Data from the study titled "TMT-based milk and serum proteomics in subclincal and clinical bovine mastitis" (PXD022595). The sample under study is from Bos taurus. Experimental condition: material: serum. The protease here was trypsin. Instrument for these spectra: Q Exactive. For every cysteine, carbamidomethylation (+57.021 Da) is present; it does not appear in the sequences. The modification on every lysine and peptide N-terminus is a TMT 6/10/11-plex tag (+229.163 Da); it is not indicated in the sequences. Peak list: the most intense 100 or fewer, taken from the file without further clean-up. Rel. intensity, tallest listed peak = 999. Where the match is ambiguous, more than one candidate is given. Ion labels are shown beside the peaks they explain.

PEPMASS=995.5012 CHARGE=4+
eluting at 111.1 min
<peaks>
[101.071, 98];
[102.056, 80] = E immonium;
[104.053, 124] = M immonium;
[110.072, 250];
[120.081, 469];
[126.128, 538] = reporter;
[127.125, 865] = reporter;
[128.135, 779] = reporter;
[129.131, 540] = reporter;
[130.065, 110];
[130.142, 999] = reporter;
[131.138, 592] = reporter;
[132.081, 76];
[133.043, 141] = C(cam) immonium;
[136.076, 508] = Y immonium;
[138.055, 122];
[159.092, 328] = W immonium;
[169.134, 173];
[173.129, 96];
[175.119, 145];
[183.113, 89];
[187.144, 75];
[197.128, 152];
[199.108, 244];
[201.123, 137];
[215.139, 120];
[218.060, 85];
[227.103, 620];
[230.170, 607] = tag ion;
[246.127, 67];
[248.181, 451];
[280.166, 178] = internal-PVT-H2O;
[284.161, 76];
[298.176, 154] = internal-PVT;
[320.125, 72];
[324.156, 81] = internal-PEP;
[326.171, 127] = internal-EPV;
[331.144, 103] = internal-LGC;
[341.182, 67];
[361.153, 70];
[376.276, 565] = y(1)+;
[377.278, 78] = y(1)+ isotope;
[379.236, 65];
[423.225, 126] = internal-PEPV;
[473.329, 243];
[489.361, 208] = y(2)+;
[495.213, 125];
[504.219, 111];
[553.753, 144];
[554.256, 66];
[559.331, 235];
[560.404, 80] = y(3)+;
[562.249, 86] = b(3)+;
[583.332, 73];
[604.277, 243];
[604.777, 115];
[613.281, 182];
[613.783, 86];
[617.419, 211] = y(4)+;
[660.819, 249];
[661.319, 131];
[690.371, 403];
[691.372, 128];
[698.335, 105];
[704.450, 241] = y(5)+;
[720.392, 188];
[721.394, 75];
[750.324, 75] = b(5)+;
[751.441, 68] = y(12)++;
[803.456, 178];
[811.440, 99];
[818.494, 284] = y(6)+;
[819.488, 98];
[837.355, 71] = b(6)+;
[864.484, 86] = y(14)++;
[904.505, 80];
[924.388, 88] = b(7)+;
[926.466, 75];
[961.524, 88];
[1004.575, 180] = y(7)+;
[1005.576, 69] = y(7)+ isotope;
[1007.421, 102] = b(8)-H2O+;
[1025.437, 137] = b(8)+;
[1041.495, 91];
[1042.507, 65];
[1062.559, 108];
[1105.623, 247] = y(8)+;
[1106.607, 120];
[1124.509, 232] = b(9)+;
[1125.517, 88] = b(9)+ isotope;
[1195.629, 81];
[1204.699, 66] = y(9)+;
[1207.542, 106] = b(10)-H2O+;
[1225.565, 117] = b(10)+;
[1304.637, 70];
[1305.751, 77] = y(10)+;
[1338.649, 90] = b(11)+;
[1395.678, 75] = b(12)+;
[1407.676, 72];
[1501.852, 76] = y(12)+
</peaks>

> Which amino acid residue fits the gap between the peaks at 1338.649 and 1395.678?
Delta = 57.029; match: glycine (G) (residue mass 57.021).

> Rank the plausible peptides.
{"CGDTSSSTVTLGCLVSSYM[+15.9949]PEPVTVTWNSGALK": 0.90}

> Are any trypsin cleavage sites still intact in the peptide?
Missed cleavages: none.